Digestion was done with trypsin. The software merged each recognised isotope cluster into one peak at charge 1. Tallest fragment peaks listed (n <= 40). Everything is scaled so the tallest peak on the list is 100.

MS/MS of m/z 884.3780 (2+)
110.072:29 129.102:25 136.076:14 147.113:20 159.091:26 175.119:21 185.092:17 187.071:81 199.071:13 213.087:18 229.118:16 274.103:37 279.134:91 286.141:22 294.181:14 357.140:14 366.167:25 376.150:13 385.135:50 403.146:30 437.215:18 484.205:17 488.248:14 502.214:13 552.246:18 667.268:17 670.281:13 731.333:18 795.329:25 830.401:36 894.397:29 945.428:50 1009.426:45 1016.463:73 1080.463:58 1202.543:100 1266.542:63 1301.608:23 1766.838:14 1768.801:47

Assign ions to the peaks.
159.09 -> immonium W, 175.12 -> y1, 199.07 -> b2-H2O, 274.10 -> b3, 286.14 -> GEV internal, 385.14 -> b4-H2O, 403.15 -> b4, 484.21 -> b5-H2O, 488.25 -> y4-CH4SO, 502.21 -> b5, 552.25 -> y4, 667.27 -> y5, 670.28 -> b6-H2O, 731.33 -> y6-CH4SO, 795.33 -> y6, 830.40 -> y7-CH4SO, 894.40 -> y7, 945.43 -> y8-CH4SO, 1009.43 -> y8, 1016.46 -> y9-CH4SO, 1080.46 -> y9, 1202.54 -> y10-CH4SO, 1266.54 -> y10, 1301.61 -> y11-CH4SO

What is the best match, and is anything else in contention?
ESGEVWADVQDEM[Oxidation]TR
Reliability: firm, 99%

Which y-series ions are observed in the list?
y1, y4, y5, y6, y7, y8, y9 and y10.